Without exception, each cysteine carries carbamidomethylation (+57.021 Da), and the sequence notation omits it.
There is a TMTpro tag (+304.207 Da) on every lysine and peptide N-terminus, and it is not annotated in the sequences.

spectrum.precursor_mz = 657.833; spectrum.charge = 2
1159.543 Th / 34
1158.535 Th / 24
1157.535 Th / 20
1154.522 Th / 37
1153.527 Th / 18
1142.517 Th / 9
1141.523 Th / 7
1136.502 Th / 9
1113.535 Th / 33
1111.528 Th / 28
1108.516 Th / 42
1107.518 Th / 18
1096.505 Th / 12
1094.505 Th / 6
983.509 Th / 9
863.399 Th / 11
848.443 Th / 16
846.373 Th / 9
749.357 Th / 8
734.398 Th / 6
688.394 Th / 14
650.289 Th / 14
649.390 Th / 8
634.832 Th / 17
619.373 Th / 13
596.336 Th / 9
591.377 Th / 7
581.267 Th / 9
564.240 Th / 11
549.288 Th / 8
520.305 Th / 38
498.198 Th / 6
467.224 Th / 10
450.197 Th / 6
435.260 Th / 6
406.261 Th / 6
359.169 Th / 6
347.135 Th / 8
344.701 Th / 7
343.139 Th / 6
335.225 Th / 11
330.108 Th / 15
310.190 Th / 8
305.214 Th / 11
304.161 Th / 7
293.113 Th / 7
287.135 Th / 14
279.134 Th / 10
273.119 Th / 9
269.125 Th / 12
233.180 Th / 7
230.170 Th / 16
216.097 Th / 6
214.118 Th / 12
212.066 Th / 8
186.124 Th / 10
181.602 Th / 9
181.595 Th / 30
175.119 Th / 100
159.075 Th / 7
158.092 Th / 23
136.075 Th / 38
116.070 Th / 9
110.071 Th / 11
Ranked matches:
1) TNVS[Formyl]NYER (confidence 90%)
Formula: C49[13C]7H88N14[15N]2O20 | Bonds covered: 7 of 7 | Protein: Retinol dehydrogenase 7 (Rdh7, O88451) | Position in protein: 210-217 | Observed mass: 1313.651 Da | Residues the ladder does not order: none
Peak annotations: y1 at 175.119 | y2 at 304.161 | y3 at 467.224 | y4 at 581.267 | b1 at 406.261 | b2 at 520.305 | b3 at 619.373 | b4 at 734.398 | b5 at 848.443 | y1-17 at 158.092 | y2-17 at 287.135 | y3-17 at 450.197 | y4-17 at 564.240 | a3 at 591.377 | imm(Y) at 136.075 | intact tag at 305.214

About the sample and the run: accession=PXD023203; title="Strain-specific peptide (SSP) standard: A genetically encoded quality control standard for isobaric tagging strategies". The sample was prepared from Mus musculus. The sample: material: liver; mixed channels: liver from 8 mouse strains (129S1/SvImJ, A/J, C57BL/6J, CAST/EiJ, NOD/ShiLtJ, NZO/HlLtJ, PWK/PhJ, WSB/EiJ). The peptides come from proteins digested with trypsin. These are HCD spectra acquired on Orbitrap Eclipse.